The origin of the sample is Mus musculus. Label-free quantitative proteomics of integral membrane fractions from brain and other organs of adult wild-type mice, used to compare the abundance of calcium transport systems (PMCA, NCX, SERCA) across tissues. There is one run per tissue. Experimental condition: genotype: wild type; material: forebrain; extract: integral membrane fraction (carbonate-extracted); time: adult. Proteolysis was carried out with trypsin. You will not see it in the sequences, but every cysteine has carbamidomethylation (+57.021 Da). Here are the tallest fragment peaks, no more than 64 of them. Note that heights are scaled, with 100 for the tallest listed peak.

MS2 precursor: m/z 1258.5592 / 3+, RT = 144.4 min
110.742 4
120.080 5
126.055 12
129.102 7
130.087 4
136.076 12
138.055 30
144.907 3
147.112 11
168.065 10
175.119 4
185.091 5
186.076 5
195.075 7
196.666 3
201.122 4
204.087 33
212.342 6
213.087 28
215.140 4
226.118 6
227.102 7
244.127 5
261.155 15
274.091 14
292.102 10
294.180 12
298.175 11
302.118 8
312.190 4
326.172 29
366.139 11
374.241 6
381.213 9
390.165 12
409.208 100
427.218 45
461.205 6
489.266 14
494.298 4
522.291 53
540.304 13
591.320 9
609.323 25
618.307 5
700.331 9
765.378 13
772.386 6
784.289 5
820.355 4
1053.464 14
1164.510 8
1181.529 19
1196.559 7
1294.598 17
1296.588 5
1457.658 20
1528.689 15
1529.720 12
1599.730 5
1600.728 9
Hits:
#1 (+27.99)-SPLTICYPEYAGSNTYEEAAAYIQCQFEDLNK (confidence 0.85)
Elemental formula: C166H241N39O58S2; Error: +0.2 ppm; Intensity explained: 68%; Bonds covered: 17 of 31; Neutral mass: 3772.656 Da; Order not shown by the fragments: S1-P2, Y7-A19, C25-Q26
Peak assignments:
m/z 120.08: Imm-F
m/z 129.10: y1-H2O
m/z 130.09: y1-NH3
m/z 136.08: Imm-Y
m/z 147.11: y1
m/z 185.09: a2
m/z 195.08: b2-H2O
m/z 213.09: b2
m/z 215.14: LT internal
m/z 227.10: PE internal
m/z 244.13: y2-NH3
m/z 261.16: y2
m/z 294.18: PLT-H2O internal
m/z 298.18: a3
m/z 312.19: PLT internal
m/z 326.17: b3
m/z 374.24: y3
m/z 390.17: YPE internal
m/z 409.21: b4-H2O
m/z 427.22: b4
m/z 461.21: PEYA internal
m/z 489.27: y4
m/z 522.29: b5-H2O
m/z 540.30: b5
m/z 618.31: y5
m/z 700.33: b6
m/z 765.38: y6
m/z 1053.46: y8
m/z 1164.51: y9-NH3
m/z 1181.53: y9
m/z 1294.60: y10
m/z 1457.66: y11
m/z 1528.69: y12
m/z 1599.73: y13